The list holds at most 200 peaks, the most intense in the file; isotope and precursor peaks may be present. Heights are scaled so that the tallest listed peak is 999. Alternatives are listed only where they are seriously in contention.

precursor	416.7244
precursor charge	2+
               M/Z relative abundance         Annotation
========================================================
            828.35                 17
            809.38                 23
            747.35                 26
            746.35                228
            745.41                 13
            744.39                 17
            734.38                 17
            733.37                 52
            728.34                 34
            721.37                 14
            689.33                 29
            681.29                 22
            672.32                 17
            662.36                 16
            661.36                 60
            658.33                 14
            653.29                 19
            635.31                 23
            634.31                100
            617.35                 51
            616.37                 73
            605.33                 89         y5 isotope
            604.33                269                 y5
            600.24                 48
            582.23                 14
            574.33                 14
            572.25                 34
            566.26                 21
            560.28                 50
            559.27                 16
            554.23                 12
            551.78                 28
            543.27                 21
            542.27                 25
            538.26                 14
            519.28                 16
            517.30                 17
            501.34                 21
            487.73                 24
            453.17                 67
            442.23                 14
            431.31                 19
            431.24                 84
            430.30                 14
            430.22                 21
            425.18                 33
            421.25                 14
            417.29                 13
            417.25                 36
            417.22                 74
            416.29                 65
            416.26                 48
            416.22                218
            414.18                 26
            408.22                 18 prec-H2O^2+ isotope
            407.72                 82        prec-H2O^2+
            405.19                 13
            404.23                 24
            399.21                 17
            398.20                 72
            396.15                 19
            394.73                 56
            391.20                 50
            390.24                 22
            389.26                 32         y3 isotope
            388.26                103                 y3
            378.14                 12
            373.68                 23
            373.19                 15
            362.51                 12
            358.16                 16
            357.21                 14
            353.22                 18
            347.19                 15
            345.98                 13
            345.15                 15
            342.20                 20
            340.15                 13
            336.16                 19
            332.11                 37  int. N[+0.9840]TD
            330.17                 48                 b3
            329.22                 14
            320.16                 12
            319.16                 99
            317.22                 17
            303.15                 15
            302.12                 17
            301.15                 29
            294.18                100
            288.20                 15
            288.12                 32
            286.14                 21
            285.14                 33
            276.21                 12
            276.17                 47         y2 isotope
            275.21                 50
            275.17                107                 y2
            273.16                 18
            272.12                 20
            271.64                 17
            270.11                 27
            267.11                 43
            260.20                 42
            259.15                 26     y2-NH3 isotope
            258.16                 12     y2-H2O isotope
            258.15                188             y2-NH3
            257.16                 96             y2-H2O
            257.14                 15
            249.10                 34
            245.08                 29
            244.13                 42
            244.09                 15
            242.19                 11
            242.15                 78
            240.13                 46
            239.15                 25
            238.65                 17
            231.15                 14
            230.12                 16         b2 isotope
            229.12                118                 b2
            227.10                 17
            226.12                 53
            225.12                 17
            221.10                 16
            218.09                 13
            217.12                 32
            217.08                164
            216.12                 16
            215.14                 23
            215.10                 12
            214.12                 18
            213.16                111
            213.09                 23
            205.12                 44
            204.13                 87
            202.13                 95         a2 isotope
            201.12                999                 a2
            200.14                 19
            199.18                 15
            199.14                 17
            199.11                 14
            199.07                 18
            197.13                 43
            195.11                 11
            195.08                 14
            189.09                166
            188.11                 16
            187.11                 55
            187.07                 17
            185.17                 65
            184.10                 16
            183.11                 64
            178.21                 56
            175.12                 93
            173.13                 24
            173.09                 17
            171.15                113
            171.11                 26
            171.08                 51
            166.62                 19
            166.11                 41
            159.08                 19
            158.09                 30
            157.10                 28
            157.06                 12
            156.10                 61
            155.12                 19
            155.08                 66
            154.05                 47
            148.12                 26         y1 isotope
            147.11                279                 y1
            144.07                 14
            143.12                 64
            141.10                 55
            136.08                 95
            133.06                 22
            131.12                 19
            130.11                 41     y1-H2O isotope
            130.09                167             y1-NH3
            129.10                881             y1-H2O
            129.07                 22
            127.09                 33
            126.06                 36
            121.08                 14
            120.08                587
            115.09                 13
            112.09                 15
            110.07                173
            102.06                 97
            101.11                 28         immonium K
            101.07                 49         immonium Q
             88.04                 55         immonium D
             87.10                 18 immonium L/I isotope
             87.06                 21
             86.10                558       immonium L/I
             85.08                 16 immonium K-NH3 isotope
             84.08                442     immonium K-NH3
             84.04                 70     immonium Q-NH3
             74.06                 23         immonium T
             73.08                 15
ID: IN[+0.9840]TDIQK (secure, 99%)
Mods: deamidation on N2
Chemical formula: C35H61N9O14
Observed mass: 831.434 Da

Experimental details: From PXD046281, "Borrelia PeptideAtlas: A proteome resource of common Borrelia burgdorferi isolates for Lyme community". The sample was sourced from Borreliella burgdorferi. Experimental condition: run type: fraction series; strain: B31-5A4; extract: total proteome, high pH reversed-phase fractionation; fraction: fraction 5.